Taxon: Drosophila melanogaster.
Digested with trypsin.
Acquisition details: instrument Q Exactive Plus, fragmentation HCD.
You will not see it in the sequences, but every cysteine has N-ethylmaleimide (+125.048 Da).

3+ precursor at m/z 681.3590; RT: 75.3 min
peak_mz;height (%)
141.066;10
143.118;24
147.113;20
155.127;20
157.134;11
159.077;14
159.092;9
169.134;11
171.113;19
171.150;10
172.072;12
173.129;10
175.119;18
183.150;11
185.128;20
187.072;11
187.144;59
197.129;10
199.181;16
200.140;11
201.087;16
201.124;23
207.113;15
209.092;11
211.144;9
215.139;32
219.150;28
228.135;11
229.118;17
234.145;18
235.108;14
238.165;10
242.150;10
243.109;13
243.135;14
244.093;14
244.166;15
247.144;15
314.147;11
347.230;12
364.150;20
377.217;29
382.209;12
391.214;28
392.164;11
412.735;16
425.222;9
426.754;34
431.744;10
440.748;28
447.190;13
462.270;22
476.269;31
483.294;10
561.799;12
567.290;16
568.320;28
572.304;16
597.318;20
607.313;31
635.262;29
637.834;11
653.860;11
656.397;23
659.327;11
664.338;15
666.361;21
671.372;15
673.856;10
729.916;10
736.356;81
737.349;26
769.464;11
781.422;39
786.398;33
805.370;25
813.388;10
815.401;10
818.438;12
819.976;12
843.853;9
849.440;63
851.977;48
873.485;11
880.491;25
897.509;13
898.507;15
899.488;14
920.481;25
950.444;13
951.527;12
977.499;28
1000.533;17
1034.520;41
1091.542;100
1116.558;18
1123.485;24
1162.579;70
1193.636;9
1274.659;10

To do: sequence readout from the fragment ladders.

Precursor m/z 681.3590, charge 3+, neutral mass 2041.055 Da.

The y ions, taken from the C-terminus, build up from water plus a proton (19.018):
y1 147.113: +128.095 = K
y2 234.145: +87.032 = S
y3 347.230: +113.085 = L/I
y4 476.269: +129.039 = E
y5 607.313: +131.044 = M
y6 736.356: +129.043 = E
y7 849.440: +113.084 = L/I
y8 920.481: +71.041 = A
y9 977.499: +57.018 = G
y10 1034.520: +57.021 = G
y11 1091.542: +57.022 = G
y12 1162.579: +71.037 = A
Subtracting the last y ion from MH+: 879.48 = a gap that this step does not resolve

Reading from the N-terminal end, the b series starts at a proton (1.007):
b2 215.139: +214.132 = tentatively L/I + T, order unknown
b(n) 781.422: +566.283 = a gap that this step does not resolve
b(n) 880.491: +99.069 = V
b(n) 951.527: +71.036 = A
b(n) 1193.636: +242.109 = tentatively E + L/I, or N + Q, order unknown

Putting the steps together: {214.132}{566.283}VAGGGALEMELSK. This is not a full sequence. L = Leu or Ile.

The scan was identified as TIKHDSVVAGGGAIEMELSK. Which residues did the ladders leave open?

Gap 214.132 -> TI (214.132)
Gap 566.283 -> KHDSV (566.281)
Calculated mass 2041.051 Da; observed 2041.055 Da.

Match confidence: 99%
Marked peaks: {"1091.54": "y11", "736.36": "y6", "1162.58": "y12", "849.44": "y7", "187.14": "a2", "1034.52": "y10", "781.42": "b7", "215.14": "b2", "476.27": "y4", "607.31": "y5", "977.50": "y9", "391.21": "b7^2", "440.75": "b8^2", "880.49": "b8", "920.48": "y8", "143.12": "int. VA-CO", "201.12": "int. LS", "147.11": "y1", "597.32": "b13^2", "185.13": "int. AI", "171.11": "int. VA", "234.15": "y2", "664.34": "b6-H2O", "243.14": "int. IE", "243.11": "int. AGGG", "951.53": "b9", "561.80": "b12^2", "172.07": "int. GGG", "382.21": "b7-H2O^2", "347.23": "y3", "157.13": "int. AI-CO", "653.86": "b14^2", "228.14": "int. VAG", "197.13": "b2-H2O", "173.13": "int. LS-CO", "242.15": "int. GAI", "431.74": "b8-H2O^2", "1193.64": "b13", "425.22": "y7^2"}